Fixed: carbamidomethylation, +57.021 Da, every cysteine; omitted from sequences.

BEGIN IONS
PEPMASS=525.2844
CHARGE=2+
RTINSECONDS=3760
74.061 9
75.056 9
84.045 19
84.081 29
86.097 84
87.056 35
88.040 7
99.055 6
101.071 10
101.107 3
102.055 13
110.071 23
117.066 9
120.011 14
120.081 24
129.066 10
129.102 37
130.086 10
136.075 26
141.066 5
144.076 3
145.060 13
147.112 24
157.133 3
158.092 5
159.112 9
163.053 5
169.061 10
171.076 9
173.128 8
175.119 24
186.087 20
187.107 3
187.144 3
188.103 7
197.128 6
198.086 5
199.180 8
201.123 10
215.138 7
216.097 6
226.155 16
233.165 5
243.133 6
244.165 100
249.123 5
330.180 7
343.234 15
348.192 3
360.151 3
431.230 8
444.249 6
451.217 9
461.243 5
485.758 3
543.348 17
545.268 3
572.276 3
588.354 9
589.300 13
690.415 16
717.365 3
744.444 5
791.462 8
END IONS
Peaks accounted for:
- y1, 147.112
- y2, 244.165
- y3, 343.234
- y5, 543.348
- y6, 690.415
- y7, 791.462
- b2, 145.060
- b4, 360.151
- y1-18, 129.102
- y1-17, 130.086
- y2-18, 226.155
- y8-18^2+, 444.249
- a2, 117.066
- int(FTV-18), 330.180
- int(FTV), 348.192
- Imm-T, 74.061
- Imm-K-17, 84.081
- Imm-N, 87.056
- Imm-K, 101.107
- Imm-F, 120.081
Matches: {"GSNTFTVVPK": 0.99}
Elemental formula: C47H76N12O15 | Monoisotopic mass: 1048.5553 Da | Error: -1.0 ppm | Protein: Taperin (Tprn, A2AI08) | Organism: Mus musculus | Neutral mass: 1048.554 Da | Residues the ladder does not order: G1-S2, T6-V7

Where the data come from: Organism: Mus musculus. The peptides result from digestion with trypsin. Instrument = Q Exactive Plus.